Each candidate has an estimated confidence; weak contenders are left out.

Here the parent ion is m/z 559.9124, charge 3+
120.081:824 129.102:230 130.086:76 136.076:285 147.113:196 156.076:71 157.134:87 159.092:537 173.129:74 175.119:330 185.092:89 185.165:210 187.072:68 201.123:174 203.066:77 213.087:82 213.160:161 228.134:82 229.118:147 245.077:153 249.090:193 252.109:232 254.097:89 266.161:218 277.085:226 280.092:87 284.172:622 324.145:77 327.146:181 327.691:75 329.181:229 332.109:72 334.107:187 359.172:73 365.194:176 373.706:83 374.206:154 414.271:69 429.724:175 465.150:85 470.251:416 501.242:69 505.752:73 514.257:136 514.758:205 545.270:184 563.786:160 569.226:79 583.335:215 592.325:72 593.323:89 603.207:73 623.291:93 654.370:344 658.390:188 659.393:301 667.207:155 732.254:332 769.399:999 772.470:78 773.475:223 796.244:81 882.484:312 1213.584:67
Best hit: M[+15.9949]EGMSDEIDALWHK, probability 99%
Elemental formula: C71H108N18O25S2
Calculated monoisotopic mass: 1676.7174 Da
Error: -1.2 ppm
Intensity explained: 53%
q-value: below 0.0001
Observed mass: 1676.715 Da
Order not shown by the fragments: M1-E2, S5-D6
Peak assignments: 129.102 y1-H2O, 130.086 y1-NH3, 147.113 y1, 159.092 Imm-W, 187.072 internal EG, 201.123 internal ID-CO, 203.066 internal SD, 213.087 b2-CH4SO, 229.118 internal ID, 245.077 internal DE, 249.090 a2, 266.161 y2-H2O, 277.085 b2, 284.172 y2, 324.145 internal WH, 327.691 y5++, 332.109 internal SDE, 334.107 b3, 465.150 b4, 470.251 y3, 583.335 y4, 603.207 b6-CH4SO, 654.370 y5, 667.207 b6, 732.254 b7-CH4SO, 769.399 y6, 796.244 b7, 882.484 y7, 1213.584 y10

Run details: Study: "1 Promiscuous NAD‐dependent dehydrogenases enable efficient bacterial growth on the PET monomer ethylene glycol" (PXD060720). Sample source (organism): Paracoccus denitrificans SD1. Conditions of this sample: material: cells. Proteins were cut into peptides with trypsin. Spectra from Orbitrap Exploris 480, fragmentation method HCD.